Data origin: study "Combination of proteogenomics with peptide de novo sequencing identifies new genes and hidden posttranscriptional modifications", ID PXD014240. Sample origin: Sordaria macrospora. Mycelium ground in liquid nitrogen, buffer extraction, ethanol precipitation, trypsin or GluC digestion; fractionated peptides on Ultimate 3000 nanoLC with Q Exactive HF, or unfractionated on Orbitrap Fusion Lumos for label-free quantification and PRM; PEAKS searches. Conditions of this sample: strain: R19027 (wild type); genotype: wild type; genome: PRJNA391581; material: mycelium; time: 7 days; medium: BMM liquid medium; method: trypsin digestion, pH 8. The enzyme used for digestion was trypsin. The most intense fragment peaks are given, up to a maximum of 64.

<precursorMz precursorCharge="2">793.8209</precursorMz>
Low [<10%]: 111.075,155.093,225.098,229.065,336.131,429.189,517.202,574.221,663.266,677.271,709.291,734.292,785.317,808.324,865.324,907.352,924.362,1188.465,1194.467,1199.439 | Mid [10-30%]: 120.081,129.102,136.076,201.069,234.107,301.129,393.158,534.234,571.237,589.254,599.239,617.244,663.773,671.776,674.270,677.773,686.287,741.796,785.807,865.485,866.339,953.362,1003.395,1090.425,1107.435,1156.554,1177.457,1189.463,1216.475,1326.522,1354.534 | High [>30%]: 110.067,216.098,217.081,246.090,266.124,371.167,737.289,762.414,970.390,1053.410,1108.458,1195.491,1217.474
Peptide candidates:
1. MNFSHGSYEYHQS [0.99]
Mods: none | Formula: C69H91N19O23S | Calculated monoisotopic mass: 1585.6256 Da | Precursor mass error: +1.0 ppm | Intensity explained: 53% | Bonds covered: 9 of 12 | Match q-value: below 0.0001 | Source protein: Pyruvate kinase (SMACR_04927, A0A8S8ZME6) | Protein positions: 63-75 | Specificity: one end was not made by the enzyme
Fragment assignments:
m/z 246.090: b2
m/z 371.167: y3
m/z 216.098: y2-H2O
m/z 1053.410: b9
m/z 217.081: y2-NH3
m/z 970.390: y8
m/z 266.124: int. HQ
m/z 234.107: y2
m/z 301.129: int. YH
m/z 953.362: y8-NH3
m/z 534.234: y4
m/z 589.254: a5
m/z 1216.475: b10
m/z 393.158: b3
m/z 617.244: b5
m/z 599.239: b5-H2O
m/z 136.076: Y immonium
m/z 1107.435: y9
m/z 1090.425: y9-NH3
m/z 120.081: F immonium
m/z 674.270: b6
m/z 1177.457: y10-NH3
m/z 229.065: b2-NH3
m/z 924.362: b8
m/z 225.098: int. SH
m/z 907.352: b8-NH3
m/z 429.189: int. YHQ
m/z 663.266: y5
m/z 785.317: parent-NH3++
m/z 1199.439: b10-NH3
m/z 677.271: b11++
m/z 1194.467: y10
m/z 517.202: y4-NH3
m/z 808.324: y6-H2O